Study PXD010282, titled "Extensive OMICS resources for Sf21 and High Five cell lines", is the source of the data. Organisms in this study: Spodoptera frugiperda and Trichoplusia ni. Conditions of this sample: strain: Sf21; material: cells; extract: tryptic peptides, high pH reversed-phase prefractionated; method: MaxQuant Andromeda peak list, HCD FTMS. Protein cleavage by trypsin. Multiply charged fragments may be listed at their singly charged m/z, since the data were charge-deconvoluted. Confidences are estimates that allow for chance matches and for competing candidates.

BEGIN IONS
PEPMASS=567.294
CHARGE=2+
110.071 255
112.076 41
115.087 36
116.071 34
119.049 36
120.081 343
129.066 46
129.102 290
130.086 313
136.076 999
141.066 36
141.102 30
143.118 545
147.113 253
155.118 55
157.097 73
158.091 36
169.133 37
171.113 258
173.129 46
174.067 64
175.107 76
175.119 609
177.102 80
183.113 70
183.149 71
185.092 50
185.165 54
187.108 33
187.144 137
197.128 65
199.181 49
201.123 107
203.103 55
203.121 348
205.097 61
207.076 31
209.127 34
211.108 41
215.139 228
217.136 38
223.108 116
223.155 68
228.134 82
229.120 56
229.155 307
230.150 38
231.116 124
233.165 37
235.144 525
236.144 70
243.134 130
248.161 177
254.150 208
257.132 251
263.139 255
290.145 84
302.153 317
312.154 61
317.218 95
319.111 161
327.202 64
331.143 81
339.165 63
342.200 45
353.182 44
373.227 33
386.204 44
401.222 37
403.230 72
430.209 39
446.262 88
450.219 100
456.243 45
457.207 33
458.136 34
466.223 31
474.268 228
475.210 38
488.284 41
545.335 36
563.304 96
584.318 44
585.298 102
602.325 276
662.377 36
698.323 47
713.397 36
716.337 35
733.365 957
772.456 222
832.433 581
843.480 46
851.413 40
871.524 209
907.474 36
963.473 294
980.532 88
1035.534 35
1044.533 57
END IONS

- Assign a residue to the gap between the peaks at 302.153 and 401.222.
  gap=99.069; residue=valine (V); residue mass=99.068

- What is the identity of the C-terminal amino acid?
  It is arginine (R).

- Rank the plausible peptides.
  GLMVMQALDR
Posterior probability: 0.99

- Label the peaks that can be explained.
  733.365	y6
175.119	y1
832.433	y7
143.118	a2
302.153	b3
963.473	y8
602.325	y5
171.113	b2
474.268	y4
585.298	y5-NH3
290.145	y2
331.143	internal-MQA
403.230	y3
584.318	y5-H2O
386.204	y3-NH3
430.209	internal-VMQA
401.222	b4
158.091	y1-NH3
716.337	y6-NH3
373.227	a4

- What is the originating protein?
  Iron-sulfur protein NUBPL (LOC118262440, A0A9R0EEY2, Spodoptera frugiperda), residues 151 to 160; it is shared, with other genes numbering 1.

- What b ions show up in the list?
  b2, b3 and b4.